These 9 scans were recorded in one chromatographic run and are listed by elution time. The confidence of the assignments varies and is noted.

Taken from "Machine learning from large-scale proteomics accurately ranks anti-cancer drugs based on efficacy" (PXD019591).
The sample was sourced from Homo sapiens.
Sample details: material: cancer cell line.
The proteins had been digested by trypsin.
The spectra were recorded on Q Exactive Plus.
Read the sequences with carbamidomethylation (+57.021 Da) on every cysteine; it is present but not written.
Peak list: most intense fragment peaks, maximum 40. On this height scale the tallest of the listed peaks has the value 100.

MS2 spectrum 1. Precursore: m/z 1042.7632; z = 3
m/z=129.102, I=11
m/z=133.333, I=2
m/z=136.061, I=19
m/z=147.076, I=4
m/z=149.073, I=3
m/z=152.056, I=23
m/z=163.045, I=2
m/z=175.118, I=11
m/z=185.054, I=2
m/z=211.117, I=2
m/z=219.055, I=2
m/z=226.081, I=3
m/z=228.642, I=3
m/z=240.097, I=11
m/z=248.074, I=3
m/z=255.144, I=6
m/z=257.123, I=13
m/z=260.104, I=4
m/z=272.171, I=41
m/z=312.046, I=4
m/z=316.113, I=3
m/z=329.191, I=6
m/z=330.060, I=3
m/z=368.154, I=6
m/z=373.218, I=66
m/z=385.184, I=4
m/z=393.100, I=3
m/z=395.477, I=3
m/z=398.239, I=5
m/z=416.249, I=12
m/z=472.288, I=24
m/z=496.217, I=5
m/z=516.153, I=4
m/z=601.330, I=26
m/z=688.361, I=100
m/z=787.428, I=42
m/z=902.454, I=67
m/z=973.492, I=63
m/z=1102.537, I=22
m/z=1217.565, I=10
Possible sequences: {"KVTSPSSSSSSSSSDSES[+79.9663]DDEADVSEVTPR": "long shot, 10%", "KVTS[+79.9663]PSSSSSSSSSDSESDDEADVSEVTPR": "long shot, 10%", "KVTSPS[+79.9663]SSSSSSSSDSESDDEADVSEVTPR": "long shot, 10%", "KVTSPSSSSSSSSSDS[+79.9663]ESDDEADVSEVTPR": "long shot, 10%"}
Labelled peaks, assuming the first:
688.361,y6
902.454,y8
373.218,y3
973.492,y9
787.428,y7
272.171,y2
601.330,y5
472.288,y4
1102.537,y10
416.249,b4
175.118,y1
1217.565,y11
255.144,y2-17
398.239,b4-18
316.113,internal DEA

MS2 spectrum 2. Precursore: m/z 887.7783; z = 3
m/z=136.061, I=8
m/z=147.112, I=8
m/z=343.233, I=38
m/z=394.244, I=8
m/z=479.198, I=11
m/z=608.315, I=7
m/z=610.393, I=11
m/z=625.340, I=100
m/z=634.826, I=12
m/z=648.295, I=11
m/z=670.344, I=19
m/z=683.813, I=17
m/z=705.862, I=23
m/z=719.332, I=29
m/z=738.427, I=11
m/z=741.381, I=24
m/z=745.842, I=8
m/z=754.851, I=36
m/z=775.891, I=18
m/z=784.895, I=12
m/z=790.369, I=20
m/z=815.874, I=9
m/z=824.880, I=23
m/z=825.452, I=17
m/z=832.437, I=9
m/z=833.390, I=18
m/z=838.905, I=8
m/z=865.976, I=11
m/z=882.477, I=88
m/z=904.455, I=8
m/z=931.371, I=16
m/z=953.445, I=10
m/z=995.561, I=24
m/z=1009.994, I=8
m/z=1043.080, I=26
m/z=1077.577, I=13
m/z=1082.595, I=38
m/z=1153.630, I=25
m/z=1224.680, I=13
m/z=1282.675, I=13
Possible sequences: {"GSQHS[+79.9663]PTRPPVAAAAASLGSLPGPGAAR": "very likely, 85%"}
Intensity explained: 83%; Taxon: Homo sapiens
Labelled peaks:
625.340,y7
882.477,y10
1082.595,y12
754.851,b15(2+)
719.332,b14(2+)
1043.080,y23(2+)
1153.630,y13
741.381,b16-98(2+)
995.561,y11
705.862,b15-98(2+)
824.880,b17-18(2+)
790.369,b16(2+)
670.344,b14-98(2+)
833.390,b8-98
825.452,y9
683.813,b13(2+)
931.371,b8
1224.680,y14
1077.577,y24-98(2+)
634.826,b13-98(2+)
784.895,b17-98(2+)
738.427,y8
479.198,b5-98
648.295,b12(2+)
865.976,y20(2+)
953.445,b20-18(2+)
1009.994,b21-18(2+)
745.842,b15-18(2+)
608.315,y7-17

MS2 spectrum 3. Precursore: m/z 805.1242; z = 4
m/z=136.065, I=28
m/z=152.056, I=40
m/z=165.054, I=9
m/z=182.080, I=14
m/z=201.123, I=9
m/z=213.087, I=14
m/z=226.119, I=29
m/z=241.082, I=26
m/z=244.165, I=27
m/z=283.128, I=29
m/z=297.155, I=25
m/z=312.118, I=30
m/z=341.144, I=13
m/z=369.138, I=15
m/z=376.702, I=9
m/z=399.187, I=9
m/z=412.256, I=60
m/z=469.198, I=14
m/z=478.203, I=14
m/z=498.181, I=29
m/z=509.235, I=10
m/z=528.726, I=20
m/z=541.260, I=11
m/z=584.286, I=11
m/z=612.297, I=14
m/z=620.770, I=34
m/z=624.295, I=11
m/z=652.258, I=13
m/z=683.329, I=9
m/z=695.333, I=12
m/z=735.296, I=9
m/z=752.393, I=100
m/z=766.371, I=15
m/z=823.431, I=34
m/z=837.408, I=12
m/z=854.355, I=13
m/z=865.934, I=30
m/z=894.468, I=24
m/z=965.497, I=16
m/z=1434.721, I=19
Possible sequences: {"[+42.0106]-S[+79.9663]EAGEATTTTTTTLPQAPTEAAAAAPQDPAPK": "very likely, 90%"}
Intensity explained: 63%; Taxon: Homo sapiens
Labelled peaks:
752.393,y7
412.256,y4
823.431,y8
312.118,b3-98
865.934,y18(2+)
498.181,b5-98
226.119,internal PQ
244.165,y2
241.082,b2-98
297.155,internal PQA
894.468,y9
1434.721,y15
965.497,y10
369.138,b4-98
213.087,internal DP
341.144,internal PQD
624.295,internal PQAPTE
541.260,internal PTEAAA
509.235,internal PQDPA
399.187,internal APTE
376.702,y7(2+)

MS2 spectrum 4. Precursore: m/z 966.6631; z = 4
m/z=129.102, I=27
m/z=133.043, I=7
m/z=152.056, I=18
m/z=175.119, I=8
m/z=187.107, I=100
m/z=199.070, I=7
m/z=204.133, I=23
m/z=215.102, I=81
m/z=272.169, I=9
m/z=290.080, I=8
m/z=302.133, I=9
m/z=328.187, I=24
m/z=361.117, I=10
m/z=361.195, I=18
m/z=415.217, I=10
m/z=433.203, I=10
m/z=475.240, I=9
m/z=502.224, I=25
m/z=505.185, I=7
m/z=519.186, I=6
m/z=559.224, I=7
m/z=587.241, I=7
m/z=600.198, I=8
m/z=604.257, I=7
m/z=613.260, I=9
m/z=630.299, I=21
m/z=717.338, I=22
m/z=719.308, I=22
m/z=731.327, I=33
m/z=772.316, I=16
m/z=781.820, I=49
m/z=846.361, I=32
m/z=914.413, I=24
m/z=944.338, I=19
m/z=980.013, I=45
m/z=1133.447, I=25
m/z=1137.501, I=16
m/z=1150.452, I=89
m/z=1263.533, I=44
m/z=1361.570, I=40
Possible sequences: {"DVISNTSDVIGTCEAADVAQKVDEDSAEDTQS[+79.9663]NDGK": "very likely, 90%"}
Intensity explained: 54%; Taxon: Homo sapiens
Labelled peaks:
187.107,a2
215.102,b2
1361.570,y26-98(2+)
731.327,y7-98
846.361,y8-98
129.102,y1-18
502.224,y5-98
328.187,b3
914.413,b9-17
204.133,y2
717.338,b7
944.338,y8
361.117,internal CEA
433.203,y4
415.217,b4
302.133,y3-17
290.080,internal CE
600.198,y5
133.043,Imm-C(cam)

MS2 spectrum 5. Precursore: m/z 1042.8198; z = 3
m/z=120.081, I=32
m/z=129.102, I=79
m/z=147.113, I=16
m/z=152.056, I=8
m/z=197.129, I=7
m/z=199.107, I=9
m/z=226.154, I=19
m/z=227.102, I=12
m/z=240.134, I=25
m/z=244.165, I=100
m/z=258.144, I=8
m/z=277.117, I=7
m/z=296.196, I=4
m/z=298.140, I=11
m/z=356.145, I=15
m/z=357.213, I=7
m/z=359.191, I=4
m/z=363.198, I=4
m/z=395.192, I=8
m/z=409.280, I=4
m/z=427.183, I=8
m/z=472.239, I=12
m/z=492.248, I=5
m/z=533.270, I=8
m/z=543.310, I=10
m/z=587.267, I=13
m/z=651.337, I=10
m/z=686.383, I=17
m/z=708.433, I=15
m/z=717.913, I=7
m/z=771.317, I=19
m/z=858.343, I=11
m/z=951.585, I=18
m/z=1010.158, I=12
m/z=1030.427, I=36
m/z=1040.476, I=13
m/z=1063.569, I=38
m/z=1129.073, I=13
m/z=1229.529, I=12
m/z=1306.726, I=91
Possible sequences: {"KLDDDSDS[+79.9663]PSFFEEKPEEPVVLALDPK": "toss-up, 55%", "KLDDDS[+79.9663]DSPSFFEEKPEEPVVLALDPK": "long shot, 30%", "KLDDDSDSPS[+79.9663]FFEEKPEEPVVLALDPK": "long shot, 5%"}
Taxon: Homo sapiens
Labelled peaks, assuming the first:
244.165,y2
1306.726,y12
129.102,y1-18
120.081,Imm-F
240.134,internal EK-18
226.154,y2-18
771.317,b7-18
951.585,y9
147.113,y1
356.145,internal PEE
587.267,b5
1010.158,p-98(3+)
227.102,internal PE
472.239,b4
858.343,b8-98
651.337,internal PEEPVV
543.310,y5
199.107,internal PE-28
258.144,internal EK
357.213,b3
197.129,internal PV
277.117,internal FE
717.913,y13(2+)
359.191,y3
409.280,internal PVVL
296.196,internal PVV

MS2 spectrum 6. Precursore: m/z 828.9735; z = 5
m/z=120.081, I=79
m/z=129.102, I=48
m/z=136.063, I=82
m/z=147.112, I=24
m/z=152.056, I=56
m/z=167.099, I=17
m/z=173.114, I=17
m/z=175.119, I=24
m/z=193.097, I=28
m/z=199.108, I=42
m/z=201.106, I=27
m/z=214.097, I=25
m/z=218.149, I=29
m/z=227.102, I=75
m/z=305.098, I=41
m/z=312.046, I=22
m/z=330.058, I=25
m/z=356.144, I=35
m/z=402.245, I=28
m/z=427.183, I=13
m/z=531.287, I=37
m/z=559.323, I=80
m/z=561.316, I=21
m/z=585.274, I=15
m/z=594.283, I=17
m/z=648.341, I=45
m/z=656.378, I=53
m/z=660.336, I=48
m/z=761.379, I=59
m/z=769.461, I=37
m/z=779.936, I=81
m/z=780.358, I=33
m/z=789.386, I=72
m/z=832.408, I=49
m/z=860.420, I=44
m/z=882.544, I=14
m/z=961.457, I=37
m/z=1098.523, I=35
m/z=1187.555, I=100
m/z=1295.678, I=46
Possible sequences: {"AAPPPPALT[+79.9663]PDSQTVDSSCKT[+79.9663]PEVSFLPEEATEEAGVR": "long shot, 10%", "AAPPPPALT[+79.9663]PDS[+79.9663]QTVDSSCKTPEVSFLPEEATEEAGVR": "long shot, 5%", "AAPPPPALT[+79.9663]PDSQTVDS[+79.9663]SCKTPEVSFLPEEATEEAGVR": "long shot, 5%", "AAPPPPALT[+79.9663]PDSQTVDSS[+79.9663]CKTPEVSFLPEEATEEAGVR": "long shot, 5%"}
Labelled peaks, assuming the first:
1187.555,y11
120.081,Imm-F
761.379,y7
832.408,y8
660.336,y6
531.287,b6
961.457,y9
356.144,internal PEE
402.245,y4
175.119,y1
594.283,y11(2+)
585.274,y11-18(2+)
427.183,internal PEEA

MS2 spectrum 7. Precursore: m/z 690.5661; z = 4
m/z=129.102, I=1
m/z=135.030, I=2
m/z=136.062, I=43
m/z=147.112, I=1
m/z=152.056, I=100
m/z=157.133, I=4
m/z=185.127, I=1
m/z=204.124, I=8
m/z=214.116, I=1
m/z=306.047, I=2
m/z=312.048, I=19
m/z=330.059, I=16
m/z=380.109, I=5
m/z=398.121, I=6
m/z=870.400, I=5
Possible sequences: {"AAAAAAAATMALAAPSS[+79.9663]PTPES[+79.9663]PTMLTK": "long shot, 15%", "AAAAAAAATMALAAPSSPT[+79.9663]PES[+79.9663]PTMLTK": "long shot, 10%", "AAAAAAAATMALAAPSS[+79.9663]PT[+79.9663]PESPTMLTK": "long shot, 5%"}
Labelled peaks, assuming the first:
147.112,y1
214.116,b3
129.102,y1-18

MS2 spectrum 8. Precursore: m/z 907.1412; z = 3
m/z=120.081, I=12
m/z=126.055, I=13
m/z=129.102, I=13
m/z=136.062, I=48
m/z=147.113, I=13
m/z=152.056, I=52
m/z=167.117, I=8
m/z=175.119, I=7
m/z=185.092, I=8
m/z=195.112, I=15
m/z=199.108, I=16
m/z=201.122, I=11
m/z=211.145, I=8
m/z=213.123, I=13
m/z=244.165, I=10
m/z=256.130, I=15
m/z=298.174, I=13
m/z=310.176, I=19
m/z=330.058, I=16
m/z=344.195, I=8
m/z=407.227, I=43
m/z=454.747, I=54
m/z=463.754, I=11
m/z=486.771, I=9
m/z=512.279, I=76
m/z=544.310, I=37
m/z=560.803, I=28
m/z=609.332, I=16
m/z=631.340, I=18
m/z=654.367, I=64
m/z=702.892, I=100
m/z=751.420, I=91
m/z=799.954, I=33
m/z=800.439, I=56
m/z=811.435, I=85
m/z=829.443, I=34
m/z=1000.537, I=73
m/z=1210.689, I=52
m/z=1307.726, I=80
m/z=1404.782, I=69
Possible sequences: {"TPVFVSPTPPPPPPPLPSALS[+79.9663]TSSLR": "toss-up, 50%", "TPVFVSPTPPPPPPPLPS[+79.9663]ALSTSSLR": "long shot, 20%", "TPVFVSPTPPPPPPPLPSALST[+79.9663]SSLR": "long shot, 5%", "TPVFVSPTPPPPPPPLPSALSTS[+79.9663]SLR": "long shot, 5%"}
Taxon: Homo sapiens
Labelled peaks, assuming the first:
702.892,y14-98(2+)
751.420,y15-98(2+)
811.435,b8-18
1307.726,y13-98
1000.537,y10-98
1404.782,y14-98
654.367,y13-98(2+)
1210.689,y12-98
544.310,b5
829.443,b8
799.954,y16-98(2+)
631.340,b6
199.108,b2
195.112,internal PP
256.130,internal PSA
298.174,b3
120.081,Imm-F
201.122,internal SL
185.092,internal SP
344.195,internal PVF
211.145,internal PL
167.117,internal PP-28
175.119,y1

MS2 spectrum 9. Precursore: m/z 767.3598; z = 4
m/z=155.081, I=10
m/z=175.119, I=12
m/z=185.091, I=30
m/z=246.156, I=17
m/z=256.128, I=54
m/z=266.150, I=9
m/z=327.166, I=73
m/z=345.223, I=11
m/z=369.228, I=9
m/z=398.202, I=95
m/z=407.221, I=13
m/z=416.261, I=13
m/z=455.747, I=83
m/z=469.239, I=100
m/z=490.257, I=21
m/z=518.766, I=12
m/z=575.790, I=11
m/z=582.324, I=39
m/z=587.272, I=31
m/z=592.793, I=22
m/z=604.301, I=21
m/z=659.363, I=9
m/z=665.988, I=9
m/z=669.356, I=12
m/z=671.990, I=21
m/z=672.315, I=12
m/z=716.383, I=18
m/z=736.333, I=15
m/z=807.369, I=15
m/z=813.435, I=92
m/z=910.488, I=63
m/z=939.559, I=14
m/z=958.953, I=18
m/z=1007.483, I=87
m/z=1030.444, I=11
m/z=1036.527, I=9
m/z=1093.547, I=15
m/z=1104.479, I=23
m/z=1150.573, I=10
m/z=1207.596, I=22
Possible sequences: {"[+42.0106]-AAAAAALSGAGTPPAGGGAGGGGAGGGGS[+79.9663]PPGGWAVAR": "near certain, 99%"}
Intensity explained: 84%; Taxon: Homo sapiens
Labelled peaks:
469.239,b6
398.202,b5
813.435,y8
1007.483,y26-98(2+)
455.747,y9(2+)
327.166,b4
910.488,y9
256.128,b3
582.324,b7
185.091,b2
1207.596,y14-98
604.301,y14-98(2+)
490.257,y10-98(2+)
716.383,y7
958.953,y25-98(2+)
246.156,y2
1093.547,y12-98
416.261,y4
407.221,y8(2+)
518.766,y11-98(2+)
669.356,b8
175.119,y1
575.790,y13-98(2+)
345.223,y3
155.081,internal PG
1150.573,y13-98
266.150,internal PPA
1036.527,y11-98
659.363,y6